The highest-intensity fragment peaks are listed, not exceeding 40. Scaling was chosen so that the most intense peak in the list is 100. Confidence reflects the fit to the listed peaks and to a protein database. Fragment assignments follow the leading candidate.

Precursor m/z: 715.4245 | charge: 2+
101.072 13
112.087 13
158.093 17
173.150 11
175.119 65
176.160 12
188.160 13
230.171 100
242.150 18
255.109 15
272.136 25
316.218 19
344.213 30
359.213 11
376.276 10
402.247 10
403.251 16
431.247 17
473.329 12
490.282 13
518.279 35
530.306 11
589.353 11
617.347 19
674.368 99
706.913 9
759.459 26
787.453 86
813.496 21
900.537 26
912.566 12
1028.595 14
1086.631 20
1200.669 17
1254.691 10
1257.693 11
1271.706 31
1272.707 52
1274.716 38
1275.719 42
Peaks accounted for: y1 +R = 175.119, y3 +LN = 402.247, y4 +Q = 530.306, y7 +GLI = 813.496, y8 +V = 912.566, y10 +SS = 1086.631, b1 +[TMT6plex]-N = 344.213, b2 +S = 431.247, b3 +S = 518.279, b4 +V = 617.347, b5 +G = 674.368, b6 +L = 787.453, b7 +I = 900.537, b8 +Q = 1028.595, y1-NH3 = 158.093, y2-NH3 = 272.136, a1 = 316.218, a2 = 403.251, a3 = 490.282, a4 = 589.353, a6 = 759.459, precursor-NH3++ = 706.913, IQ internal = 242.150, immonium Q = 101.072, immonium R-NH3 = 112.087, cleaved tag = 230.171
Hits: {"[TMT6plex]-NSSVGLIQLNR": "99%"}
Precursor error: +6.5 ppm | Explained intensity: 72% | Bonds covered: 9 of 10 | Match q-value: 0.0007 | Stretches of unproven order: L9-N10

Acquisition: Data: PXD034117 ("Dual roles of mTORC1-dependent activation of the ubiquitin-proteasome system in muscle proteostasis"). This one is from Mus musculus. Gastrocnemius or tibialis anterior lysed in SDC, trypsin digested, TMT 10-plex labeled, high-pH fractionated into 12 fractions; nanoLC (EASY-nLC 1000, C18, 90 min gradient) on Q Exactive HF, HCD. Proteolytic enzyme: trypsin. The instrument in this experiment was Q Exactive HF.